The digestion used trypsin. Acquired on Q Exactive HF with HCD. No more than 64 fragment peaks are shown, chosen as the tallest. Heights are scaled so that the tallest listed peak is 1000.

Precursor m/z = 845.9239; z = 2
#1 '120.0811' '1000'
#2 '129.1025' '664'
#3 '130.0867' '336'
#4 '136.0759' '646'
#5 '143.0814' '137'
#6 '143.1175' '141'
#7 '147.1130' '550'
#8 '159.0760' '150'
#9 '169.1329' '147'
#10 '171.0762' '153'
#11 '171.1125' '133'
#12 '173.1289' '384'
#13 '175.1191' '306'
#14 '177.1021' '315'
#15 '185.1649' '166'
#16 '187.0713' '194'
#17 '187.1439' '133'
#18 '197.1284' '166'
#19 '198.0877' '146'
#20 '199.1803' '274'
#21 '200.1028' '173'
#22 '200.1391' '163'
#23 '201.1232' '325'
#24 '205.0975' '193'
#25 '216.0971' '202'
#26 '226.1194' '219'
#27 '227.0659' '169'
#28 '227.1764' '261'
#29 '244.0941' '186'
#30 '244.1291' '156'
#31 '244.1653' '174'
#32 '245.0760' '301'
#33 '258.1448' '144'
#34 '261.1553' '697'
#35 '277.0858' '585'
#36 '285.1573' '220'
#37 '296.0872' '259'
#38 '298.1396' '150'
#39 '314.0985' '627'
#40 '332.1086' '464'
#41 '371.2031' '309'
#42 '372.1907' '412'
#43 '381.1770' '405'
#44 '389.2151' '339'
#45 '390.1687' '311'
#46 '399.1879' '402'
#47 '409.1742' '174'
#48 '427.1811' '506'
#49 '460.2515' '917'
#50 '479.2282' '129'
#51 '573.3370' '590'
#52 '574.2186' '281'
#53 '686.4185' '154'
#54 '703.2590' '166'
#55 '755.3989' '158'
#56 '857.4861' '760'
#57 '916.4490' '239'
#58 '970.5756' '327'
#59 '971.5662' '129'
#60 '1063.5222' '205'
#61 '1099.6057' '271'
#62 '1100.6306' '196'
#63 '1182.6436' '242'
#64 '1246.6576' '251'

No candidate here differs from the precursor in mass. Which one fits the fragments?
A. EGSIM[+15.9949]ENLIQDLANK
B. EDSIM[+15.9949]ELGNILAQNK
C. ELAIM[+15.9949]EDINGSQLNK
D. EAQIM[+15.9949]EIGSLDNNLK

B (EDSIM[+15.9949]ELGNILAQNK).

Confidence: 99%
Fragment annotation:
y1-H2O: 129.1025
y1-NH3: 130.0867
LG-CO internal: 143.1175
y1: 147.1130
LG internal: 171.1125
SI-CO internal: 173.1289
IL-CO internal: 199.1803
AQ internal: 200.1028
SI internal: 201.1232
b2-H2O: 227.0659
IL internal: 227.1764
y2-NH3: 244.1291
b2: 245.0760
y2: 261.1553
M[+15.9949]E internal: 277.0858
LGN internal: 285.1573
b3-H2O: 314.0985
b3: 332.1086
y3-H2O: 371.2031
y3-NH3: 372.1907
y3: 389.2151
IM[+15.9949]E internal: 390.1687
b4-H2O: 427.1811
y4: 460.2515
y5: 573.3370
b5-H2O: 574.2186
y6: 686.4185
b6-H2O: 703.2590
y8: 857.4861
y9: 970.5756
y10: 1099.6057
y11-CH4SO: 1182.6436
y11: 1246.6576